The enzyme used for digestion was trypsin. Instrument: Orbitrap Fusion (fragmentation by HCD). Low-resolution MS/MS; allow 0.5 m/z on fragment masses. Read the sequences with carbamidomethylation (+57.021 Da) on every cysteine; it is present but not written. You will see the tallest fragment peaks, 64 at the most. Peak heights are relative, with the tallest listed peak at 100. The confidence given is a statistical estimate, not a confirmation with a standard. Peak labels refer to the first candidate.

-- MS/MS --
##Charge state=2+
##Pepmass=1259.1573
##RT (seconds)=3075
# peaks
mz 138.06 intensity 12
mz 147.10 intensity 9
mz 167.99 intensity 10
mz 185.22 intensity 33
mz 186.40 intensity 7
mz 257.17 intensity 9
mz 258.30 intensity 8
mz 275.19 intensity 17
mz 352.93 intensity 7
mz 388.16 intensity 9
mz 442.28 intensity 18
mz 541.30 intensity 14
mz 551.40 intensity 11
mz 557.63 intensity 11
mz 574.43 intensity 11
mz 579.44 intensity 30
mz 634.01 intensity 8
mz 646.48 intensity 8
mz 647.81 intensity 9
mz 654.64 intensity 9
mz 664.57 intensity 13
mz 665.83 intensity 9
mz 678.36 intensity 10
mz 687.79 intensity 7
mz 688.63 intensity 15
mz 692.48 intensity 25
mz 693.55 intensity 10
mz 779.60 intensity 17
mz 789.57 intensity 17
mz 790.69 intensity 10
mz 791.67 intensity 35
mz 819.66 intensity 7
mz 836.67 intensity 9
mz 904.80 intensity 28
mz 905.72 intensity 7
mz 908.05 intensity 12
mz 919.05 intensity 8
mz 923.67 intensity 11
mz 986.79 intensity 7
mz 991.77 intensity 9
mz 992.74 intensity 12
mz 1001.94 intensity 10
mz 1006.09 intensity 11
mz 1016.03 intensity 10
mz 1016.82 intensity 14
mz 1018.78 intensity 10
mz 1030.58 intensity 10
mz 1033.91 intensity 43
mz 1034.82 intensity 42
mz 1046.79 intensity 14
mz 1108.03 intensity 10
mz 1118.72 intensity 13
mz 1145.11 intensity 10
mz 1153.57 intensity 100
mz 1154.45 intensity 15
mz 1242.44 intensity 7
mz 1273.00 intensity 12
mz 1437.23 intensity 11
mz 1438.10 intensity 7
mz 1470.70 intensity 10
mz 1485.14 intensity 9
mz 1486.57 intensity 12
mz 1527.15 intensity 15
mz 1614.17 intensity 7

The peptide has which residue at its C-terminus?
Residue: lysine (K).

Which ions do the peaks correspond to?
ion	m/z
y1	147.10
a2	185.22
y2	275.19
y5	574.43
b6	654.64
y6	688.63
y7	789.57
y7 isotope	790.69
b7	791.67
b8	904.80
b8 isotope	905.72
b9	991.77
y9-NH3	1016.82
b10-H2O	1030.58
y9	1033.91
y21^2+	1153.57
b14	1485.14
y14	1527.15
y15	1614.17

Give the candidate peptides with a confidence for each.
{"VIPSQEHLSGPLPEPFTNGEIQK": "secure, 99%"}

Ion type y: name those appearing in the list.
y1, y2, y5, y6, y7, y9, y14, y15 and y21.

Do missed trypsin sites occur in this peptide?
None.